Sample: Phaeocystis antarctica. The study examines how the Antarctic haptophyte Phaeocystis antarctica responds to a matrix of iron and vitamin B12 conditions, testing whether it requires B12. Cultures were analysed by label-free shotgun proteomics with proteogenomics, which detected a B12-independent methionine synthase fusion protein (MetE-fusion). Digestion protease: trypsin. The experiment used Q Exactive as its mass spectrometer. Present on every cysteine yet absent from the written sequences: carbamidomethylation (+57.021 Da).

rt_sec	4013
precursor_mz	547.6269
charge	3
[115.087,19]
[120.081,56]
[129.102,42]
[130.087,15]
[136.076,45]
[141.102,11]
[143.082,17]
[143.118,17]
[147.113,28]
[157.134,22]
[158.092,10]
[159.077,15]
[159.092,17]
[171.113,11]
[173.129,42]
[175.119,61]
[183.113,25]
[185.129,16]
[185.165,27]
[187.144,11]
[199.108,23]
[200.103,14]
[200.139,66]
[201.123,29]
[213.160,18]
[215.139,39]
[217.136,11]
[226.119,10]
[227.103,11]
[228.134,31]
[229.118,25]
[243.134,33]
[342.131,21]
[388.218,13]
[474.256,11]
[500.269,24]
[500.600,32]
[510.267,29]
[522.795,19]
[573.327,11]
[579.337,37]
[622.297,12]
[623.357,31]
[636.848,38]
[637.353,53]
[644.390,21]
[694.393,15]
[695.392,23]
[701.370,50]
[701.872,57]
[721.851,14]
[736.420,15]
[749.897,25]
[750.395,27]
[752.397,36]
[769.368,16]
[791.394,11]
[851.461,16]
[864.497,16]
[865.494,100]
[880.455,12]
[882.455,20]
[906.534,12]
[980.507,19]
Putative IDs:
1) AAPEDLATIEEGLRR, 99%
Chemical formula: C69H117N21O25 | Theoretical neutral mass: 1639.8529 Da | Explained intensity: 31% | Cleavages seen: 8 of 14 | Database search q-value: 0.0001 | Neutral mass: 1639.859 Da
Assignments: a_2 115.087, b_2 143.082, y_1-NH3 158.092, y_1 175.119, y_13+++ 500.269, y_13+++ 13C 500.600, y_9++ 522.795, y_10++ 579.337, y_11++ 636.848, y_11++ 13C 637.353, y_12++ 701.370, y_12++ 13C 701.872, y_13++ 749.897, y_13++ 13C 750.395, b_8 769.368, b_9 882.455